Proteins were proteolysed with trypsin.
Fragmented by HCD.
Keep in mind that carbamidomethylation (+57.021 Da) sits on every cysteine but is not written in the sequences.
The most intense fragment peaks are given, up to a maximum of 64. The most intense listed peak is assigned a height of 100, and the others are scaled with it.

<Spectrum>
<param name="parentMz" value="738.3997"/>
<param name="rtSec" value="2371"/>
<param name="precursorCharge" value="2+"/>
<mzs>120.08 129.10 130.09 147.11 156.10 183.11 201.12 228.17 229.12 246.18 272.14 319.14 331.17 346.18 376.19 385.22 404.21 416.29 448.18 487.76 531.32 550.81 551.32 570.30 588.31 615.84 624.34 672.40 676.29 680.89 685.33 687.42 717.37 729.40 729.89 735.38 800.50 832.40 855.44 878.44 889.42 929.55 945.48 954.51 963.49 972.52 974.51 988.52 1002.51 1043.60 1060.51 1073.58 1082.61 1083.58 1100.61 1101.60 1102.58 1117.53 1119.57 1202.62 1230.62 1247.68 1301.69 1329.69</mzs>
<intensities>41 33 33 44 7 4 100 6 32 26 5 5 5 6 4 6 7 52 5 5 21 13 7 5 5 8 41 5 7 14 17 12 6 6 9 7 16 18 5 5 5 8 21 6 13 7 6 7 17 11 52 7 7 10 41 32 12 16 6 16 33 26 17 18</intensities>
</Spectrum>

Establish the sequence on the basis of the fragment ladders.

The precursor at m/z 738.3997, charge 2+, has a neutral mass of 1474.785 Da.

y ladder, read from the C-terminal end, beginning with water plus a proton (19.018):
y1 147.11: +128.09 = K
y2 246.18: +99.07 = V
y4 416.29: +170.11 = a mass that would fit A + V, or G + L/I
y5 531.32: +115.03 = D
y6 687.42: +156.10 = R
y7 800.50: +113.08 = L/I
y8 929.55: +129.05 = E
y10 1100.61: +171.06 = a mass that would fit G + N
y11 1247.68: +147.07 = F
Subtracting the last y ion from MH+: 228.11 = a mass that would fit D + L/I, or E + V, or M + P

b series, read from the N-terminus, beginning at a proton (1.007):
b2 229.12: +228.11 = a mass that would fit D + L/I, or E + V, or M + P
b3 376.19: +147.07 = F
b 676.29: +300.10 = an unresolved gap
b 945.48: +269.19 = a mass that would fit L/I + R
b 1060.51: +115.03 = D
b 1117.53: +57.02 = G
b 1230.62: +113.09 = L/I
b 1329.69: +99.07 = V
MH+ - H2O - last b ion: 128.09 = K

That gives <gap 228.11>F<gap 171.06>ELRDGLVK; these steps do not settle the rest. L is written for L/I.

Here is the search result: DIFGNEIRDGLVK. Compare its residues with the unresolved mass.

The gap of 228.11 is DI, calculated 228.111.
The gap of 171.06 is GN, calculated 171.064.
Calculated mass 1474.778 Da; observed 1474.785 Da.

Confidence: 99%
What each peak is:
120.08	F immonium
129.10	y1-H2O
130.09	y1-NH3
147.11	y1
201.12	a2
228.17	y2-H2O
229.12	b2
246.18	y2
272.14	internal-RD
319.14	internal-FGN
376.19	b3
385.22	internal-IRD
416.29	y4
448.18	internal-FGNE
531.32	y5
550.81	y10 2+
615.84	y11-NH3 2+
624.34	y11 2+
676.29	b6
680.89	y12 2+
687.42	y6
729.89	p-NH3 2+
800.50	y7
929.55	y8
945.48	b8
1060.51	b9
1083.58	y10-NH3
1100.61	y10
1117.53	b10
1202.62	a11
1230.62	b11
1247.68	y11
1301.69	a12
1329.69	b12